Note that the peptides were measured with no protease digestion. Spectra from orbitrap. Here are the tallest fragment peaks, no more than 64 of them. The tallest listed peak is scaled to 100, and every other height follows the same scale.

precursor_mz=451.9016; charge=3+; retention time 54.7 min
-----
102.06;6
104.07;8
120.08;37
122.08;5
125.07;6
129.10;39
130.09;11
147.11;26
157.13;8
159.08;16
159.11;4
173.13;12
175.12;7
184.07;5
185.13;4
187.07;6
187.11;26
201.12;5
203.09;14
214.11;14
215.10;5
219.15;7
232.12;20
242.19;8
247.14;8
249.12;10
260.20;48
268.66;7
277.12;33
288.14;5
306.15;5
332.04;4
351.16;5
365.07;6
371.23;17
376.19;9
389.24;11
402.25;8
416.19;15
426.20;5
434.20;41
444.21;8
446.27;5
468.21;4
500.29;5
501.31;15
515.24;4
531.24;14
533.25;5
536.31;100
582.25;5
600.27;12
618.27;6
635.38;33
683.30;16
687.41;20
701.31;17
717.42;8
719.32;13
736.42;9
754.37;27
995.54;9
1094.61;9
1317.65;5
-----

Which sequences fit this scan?
DAKESSTVFELK
How sure: very strong, 99%

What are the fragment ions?
102.06 is Imm-E, 120.08 is Imm-F, 129.10 is y1-H2O, 130.09 is y1-NH3, 147.11 is y1, 159.08 is a2, 173.13 is int TV-CO, 187.07 is b2, 201.12 is int TV, 219.15 is int VF-CO, 242.19 is y2-H2O, 247.14 is int VF, 249.12 is int FE-CO, 260.20 is y2, 268.66 is y4++, 277.12 is int FE, 351.16 is b7-H2O++, 371.23 is y3-H2O, 376.19 is int VFE, 389.24 is y3, 426.20 is b4-H2O, 444.21 is b4, 531.24 is b5, 536.31 is y4, 600.27 is b6-H2O, 618.27 is b6, 635.38 is y5, 701.31 is b7-H2O, 719.32 is b7, 736.42 is y6

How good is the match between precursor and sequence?
m/z (calc) = 451.9014; error = +0.4 ppm.

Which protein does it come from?
Elongin-B (ELOB, Q15370), residues 17 to 28.

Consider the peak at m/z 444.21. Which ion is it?
m/z 444.21 = b4; the first 4 residues (DAKE), charge 1+.

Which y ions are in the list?
y1, y2, y3, y4, y5 and y6.